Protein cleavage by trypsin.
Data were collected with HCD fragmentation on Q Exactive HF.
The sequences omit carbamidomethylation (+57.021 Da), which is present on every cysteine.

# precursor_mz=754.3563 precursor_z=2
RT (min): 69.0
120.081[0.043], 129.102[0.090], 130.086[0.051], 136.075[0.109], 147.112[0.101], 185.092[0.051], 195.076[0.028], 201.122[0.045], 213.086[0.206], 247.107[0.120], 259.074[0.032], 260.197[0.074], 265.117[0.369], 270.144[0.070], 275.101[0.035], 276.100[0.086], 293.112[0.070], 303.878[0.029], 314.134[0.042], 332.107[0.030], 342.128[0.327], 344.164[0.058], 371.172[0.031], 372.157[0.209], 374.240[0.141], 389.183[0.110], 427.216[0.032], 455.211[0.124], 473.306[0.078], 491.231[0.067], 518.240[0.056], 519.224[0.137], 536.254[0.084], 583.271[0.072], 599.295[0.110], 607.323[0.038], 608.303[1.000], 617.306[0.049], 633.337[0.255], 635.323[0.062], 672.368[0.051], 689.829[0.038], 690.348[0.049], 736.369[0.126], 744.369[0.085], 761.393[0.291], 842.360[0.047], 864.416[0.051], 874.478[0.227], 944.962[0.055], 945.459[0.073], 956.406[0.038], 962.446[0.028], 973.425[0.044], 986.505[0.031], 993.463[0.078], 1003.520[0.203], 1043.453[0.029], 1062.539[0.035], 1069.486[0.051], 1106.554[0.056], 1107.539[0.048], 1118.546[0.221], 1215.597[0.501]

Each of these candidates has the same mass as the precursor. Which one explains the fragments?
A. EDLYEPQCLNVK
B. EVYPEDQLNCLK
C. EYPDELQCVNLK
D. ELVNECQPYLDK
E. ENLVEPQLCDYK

The answer is EYPDELQCVNLK, option C. The number of matched b and y ions is 5 for A, 3 for B, 13 for C, 2 for D and 2 for E.

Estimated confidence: 99%
Assigned peaks: y1 147.11, y2 260.20, y3 374.24, y4 473.31, y5 633.34, y6 761.39, y7 874.48, y8 1003.52, y9 1118.55, y10 1215.60, y10^2+ 608.30, y11^2+ 689.83, b2 293.11, y1-H2O 129.10, y1-NH3 130.09, y6-NH3 744.37, y10-H2O^2+ 599.30, b2-H2O 275.10, b3-H2O 372.16, a2 265.12, internal PD-CO 185.09, internal PD 213.09, internal PDE 342.13, internal PDEL 455.21, internal PDELQ 583.27, Y immonium 136.08